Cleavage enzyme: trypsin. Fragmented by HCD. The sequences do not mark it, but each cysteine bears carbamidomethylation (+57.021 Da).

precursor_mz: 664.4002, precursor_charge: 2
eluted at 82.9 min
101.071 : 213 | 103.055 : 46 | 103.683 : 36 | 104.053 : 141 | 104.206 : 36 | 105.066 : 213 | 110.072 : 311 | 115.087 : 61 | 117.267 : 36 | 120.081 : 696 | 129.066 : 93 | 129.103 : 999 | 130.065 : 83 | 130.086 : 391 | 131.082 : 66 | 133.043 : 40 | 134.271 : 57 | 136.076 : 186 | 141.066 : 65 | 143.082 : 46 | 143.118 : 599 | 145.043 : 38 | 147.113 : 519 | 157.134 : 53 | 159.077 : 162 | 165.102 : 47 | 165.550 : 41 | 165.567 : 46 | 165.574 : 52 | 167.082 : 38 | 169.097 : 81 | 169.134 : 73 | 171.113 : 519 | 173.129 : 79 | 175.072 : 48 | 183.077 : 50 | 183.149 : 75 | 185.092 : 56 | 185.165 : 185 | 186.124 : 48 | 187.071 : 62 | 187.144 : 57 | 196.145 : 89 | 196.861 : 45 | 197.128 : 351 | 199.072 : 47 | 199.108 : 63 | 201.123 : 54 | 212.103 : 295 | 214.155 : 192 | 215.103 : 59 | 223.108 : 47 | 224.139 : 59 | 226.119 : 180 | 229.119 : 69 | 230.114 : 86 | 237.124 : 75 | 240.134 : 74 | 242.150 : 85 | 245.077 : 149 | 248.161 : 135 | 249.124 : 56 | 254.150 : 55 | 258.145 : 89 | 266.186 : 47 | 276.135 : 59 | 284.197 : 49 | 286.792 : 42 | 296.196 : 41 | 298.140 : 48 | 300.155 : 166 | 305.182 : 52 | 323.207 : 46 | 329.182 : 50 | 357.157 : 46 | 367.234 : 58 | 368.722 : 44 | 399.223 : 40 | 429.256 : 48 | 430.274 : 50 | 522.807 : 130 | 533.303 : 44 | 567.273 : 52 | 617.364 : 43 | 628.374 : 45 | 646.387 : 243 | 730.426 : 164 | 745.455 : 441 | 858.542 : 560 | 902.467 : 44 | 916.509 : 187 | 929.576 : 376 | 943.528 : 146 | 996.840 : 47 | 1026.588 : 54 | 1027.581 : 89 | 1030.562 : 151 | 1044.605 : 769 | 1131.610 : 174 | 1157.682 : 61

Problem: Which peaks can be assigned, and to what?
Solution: 147.113 = y1 +K | 248.161 = y2 +T | 533.303 = y4 +RE | 646.387 = y5 +I | 745.455 = y6 +V | 858.542 = y7 +I | 929.576 = y8 +A | 1044.605 = y9 +N[+0.9840] | 522.807 = y9^2 | 1157.682 = y10 +L | 171.113 = b2 +GL | 284.197 = b3 +L | 399.223 = b4 +N[+0.9840] | 129.103 = y1-H2O | 130.086 = y1-NH3 | 628.374 = y5-H2O | 1026.588 = y9-H2O | 1027.581 = y9-NH3 | 266.186 = b3-H2O | 143.118 = a2 | 300.155 = int. LN[+0.9840]A

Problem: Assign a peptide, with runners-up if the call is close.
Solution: GLLN[+0.9840]AIVIRETK (0.99)

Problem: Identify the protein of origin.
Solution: Ornithine aminotransferase, mitochondrial (Oat, P29758), residues 375 to 386.

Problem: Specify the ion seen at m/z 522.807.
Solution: m/z 522.807 corresponds to y9^2, i.e. the last 9 residues (NAIVIRETK), charge 2+.

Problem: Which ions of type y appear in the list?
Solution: y1, y2, y4, y5, y6, y7, y8, y9 and y10.